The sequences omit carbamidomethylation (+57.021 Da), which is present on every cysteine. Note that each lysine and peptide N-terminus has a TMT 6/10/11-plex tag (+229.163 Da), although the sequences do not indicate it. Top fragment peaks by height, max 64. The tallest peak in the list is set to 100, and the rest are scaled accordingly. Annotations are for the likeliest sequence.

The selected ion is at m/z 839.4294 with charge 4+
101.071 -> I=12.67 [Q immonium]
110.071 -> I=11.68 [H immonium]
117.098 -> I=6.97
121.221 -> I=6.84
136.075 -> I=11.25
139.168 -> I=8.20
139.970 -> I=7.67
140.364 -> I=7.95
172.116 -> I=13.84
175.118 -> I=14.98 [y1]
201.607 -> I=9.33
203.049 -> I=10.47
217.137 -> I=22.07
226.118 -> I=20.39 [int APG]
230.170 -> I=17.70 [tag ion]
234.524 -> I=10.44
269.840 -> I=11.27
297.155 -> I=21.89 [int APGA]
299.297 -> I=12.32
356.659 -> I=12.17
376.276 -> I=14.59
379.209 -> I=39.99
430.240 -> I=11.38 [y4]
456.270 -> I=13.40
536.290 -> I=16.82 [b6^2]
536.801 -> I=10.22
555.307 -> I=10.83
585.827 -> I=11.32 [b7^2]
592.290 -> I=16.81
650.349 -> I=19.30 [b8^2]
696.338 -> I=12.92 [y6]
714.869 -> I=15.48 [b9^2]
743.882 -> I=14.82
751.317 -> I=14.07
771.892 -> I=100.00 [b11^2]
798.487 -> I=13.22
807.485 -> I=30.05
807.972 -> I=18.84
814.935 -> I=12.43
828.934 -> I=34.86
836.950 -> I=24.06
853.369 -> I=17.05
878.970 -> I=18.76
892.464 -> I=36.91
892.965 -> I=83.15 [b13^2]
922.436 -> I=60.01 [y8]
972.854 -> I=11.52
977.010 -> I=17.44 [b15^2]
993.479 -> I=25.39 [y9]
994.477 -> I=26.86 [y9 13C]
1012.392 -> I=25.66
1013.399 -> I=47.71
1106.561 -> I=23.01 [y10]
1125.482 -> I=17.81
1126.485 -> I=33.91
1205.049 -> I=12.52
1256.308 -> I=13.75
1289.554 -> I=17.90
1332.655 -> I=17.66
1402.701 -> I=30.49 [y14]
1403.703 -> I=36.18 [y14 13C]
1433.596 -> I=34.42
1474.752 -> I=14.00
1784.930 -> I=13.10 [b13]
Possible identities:
1. RLQWEEVEEGGLQ[Deamidated]PAPGAALAPEHESPAR	35%
2. other	65%
Precursor neutral mass: 3353.688 Da

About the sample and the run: Species of origin: Felis catus. The sample: material: kidney medulla. Proteolytic enzyme: trypsin. Which instrument? Orbitrap Fusion Lumos.